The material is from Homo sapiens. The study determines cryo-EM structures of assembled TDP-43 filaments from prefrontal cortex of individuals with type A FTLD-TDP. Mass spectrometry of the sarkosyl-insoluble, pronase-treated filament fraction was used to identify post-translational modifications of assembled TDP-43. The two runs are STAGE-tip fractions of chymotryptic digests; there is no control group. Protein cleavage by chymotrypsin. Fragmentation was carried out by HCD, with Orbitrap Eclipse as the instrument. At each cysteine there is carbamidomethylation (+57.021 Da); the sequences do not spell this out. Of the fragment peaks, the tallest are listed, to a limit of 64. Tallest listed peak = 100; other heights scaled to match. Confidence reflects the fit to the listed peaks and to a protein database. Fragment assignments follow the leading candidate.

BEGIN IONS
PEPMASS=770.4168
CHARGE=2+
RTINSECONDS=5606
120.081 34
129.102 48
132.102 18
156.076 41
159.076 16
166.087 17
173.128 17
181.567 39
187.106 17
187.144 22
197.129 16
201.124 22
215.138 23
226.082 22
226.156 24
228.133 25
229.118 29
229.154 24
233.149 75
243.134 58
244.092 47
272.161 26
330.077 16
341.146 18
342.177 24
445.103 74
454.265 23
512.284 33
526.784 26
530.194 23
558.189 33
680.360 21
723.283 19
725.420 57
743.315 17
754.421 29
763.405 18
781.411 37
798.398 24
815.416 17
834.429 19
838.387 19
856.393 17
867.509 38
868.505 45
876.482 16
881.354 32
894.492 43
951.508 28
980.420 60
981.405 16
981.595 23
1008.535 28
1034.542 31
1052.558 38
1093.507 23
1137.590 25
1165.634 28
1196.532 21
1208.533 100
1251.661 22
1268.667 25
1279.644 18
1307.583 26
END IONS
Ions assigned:
| m/z | ion |
|---|---|
| 132.10 | y(1) +L |
| 815.42 | y(7) |
| 1268.67 | y(11) |
| 159.08 | b(2) +TG |
| 272.16 | b(3) +I |
| 725.42 | b(7) |
| 951.51 | b(9) +PE |
| 1052.56 | b(10) +T |
| 526.78 | b(10)²⁺ |
| 1165.63 | b(11) +L |
| 243.13 | y(2)-H2O |
| 798.40 | y(7)-NH3 |
| 1251.66 | y(11)-NH3 |
| 1034.54 | b(10)-H2O |
| 454.27 | internal IPKD |
| 680.36 | internal PKDLPE |
Best match: TGIPKDLPETLNEL
P(correct): 0.99
Modified residues: none | Calculated mass: 1538.8192 Da | Mass error: -0.1 ppm | Intensity explained: 24% | Bonds covered: 7 of 13 | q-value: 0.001 | Protein: Biglycan (BGN, P21810) | Location: 221-234 | Neutral mass: 1538.819 Da | Residues whose order the peaks leave open: T1-G2, P4-L7, P8-E9, N12-E13